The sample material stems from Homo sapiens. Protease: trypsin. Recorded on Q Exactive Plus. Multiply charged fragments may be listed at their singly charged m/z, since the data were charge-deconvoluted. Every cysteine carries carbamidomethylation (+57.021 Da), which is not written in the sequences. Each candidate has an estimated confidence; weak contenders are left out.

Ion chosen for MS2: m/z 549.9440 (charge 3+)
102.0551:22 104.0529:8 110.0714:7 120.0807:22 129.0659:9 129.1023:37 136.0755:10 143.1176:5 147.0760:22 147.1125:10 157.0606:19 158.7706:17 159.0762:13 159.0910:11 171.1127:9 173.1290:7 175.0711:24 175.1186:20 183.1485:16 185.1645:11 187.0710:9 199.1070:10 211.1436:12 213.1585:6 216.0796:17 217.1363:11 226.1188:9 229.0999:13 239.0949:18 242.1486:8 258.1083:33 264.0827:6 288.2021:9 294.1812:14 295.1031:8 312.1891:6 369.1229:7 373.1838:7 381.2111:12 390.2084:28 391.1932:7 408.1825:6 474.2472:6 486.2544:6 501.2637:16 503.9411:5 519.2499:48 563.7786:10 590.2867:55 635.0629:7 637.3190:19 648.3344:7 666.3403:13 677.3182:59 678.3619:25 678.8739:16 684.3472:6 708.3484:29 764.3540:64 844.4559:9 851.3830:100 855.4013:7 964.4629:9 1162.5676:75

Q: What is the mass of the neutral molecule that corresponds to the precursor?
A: Using (m/z − 1.00728) × 3, the mass is 1646.810 Da.

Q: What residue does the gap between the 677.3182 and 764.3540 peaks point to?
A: The separation is 87.0358, consistent with serine (S) at residue mass 87.0320.

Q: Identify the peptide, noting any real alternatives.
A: SSTPLPTISSSAENTR (0.99)

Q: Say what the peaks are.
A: 102.06 Imm-E; 147.08 a2; 157.06 b2-H2O; 159.08 internal SA; 171.11 internal TP-CO; 175.07 b2; 175.12 y1; 183.15 internal PL-CO; 199.11 internal TP; 211.14 internal PL; 258.11 b3-H2O; 294.18 internal TPL-H2O; 312.19 internal TPL; 373.18 y3-NH3; 390.21 y3; 486.25 b5; 519.25 y4; 590.29 y5; 666.34 b7-H2O; 677.32 y6; 684.35 b7; 764.35 y7; 851.38 y8; 964.46 y9; 1162.57 y11

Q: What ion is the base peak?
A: Ion y8 is the peak at m/z 851.3830: the last 8 residues (SSSAENTR), charge 1+.